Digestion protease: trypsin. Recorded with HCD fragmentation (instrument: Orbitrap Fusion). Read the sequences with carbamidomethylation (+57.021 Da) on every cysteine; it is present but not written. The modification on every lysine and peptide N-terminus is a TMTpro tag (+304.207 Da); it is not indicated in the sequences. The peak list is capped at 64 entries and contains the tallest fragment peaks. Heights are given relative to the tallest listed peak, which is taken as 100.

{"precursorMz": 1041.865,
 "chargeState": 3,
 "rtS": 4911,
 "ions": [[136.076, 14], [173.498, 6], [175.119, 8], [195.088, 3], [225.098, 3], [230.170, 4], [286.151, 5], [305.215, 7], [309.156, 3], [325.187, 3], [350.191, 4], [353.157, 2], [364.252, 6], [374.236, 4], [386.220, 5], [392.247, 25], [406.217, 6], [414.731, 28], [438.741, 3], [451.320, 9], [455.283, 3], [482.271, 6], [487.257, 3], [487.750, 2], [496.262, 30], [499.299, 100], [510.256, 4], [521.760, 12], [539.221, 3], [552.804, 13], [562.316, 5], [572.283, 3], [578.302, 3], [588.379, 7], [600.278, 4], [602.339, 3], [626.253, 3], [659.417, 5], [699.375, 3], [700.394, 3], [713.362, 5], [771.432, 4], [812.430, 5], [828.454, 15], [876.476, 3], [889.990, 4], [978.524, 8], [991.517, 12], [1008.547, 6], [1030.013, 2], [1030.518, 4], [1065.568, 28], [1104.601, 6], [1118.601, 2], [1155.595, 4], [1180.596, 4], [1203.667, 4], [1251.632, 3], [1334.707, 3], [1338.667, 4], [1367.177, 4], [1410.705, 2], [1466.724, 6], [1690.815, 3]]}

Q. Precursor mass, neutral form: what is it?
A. 3122.573 Da, obtained as 3 × (m/z − 1.00728).

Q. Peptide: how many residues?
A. The peptide has 28 residues.

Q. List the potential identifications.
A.
#1 SPPNAGYLVMVSHGASADGPPSLDPVQR: 0.99

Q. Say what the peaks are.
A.
499.299	y(4)
496.262	y(9)-17(2+)
1065.568	y(10)
392.247	b(1)
828.454	b(6)
136.076	imm Y
991.517	b(7)
175.119	y(1)
305.215	cleaved tag
1008.547	y(9)
1104.601	b(8)
364.252	a(1)
482.271	y(4)-17
1466.724	y(15)
286.151	y(2)-17
510.256	internal-PPSLD
1203.667	b(9)
771.432	b(5)
1180.596	y(11)
600.278	internal-PPNAGY
1030.518	b(18)(2+)+i
1338.667	y(13)
309.156	internal-PPN
325.187	internal-PVQ
1251.632	y(12)
700.394	b(4)
225.098	internal-SH
1690.815	y(17)
195.088	internal-HG
1334.707	b(10)
353.157	internal-SHGA
1030.013	b(18)(2+)

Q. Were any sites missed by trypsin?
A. None.

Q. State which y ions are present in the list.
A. y1, y4, y9, y10, y11, y12, y13, y15 and y17.

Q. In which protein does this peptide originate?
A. Chondroitin sulfate proteoglycan 4 (Cspg4, Q00657), residues 1284 to 1311.

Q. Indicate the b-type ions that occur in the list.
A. b1, b4, b5, b6, b7, b8, b9, b10 and b18.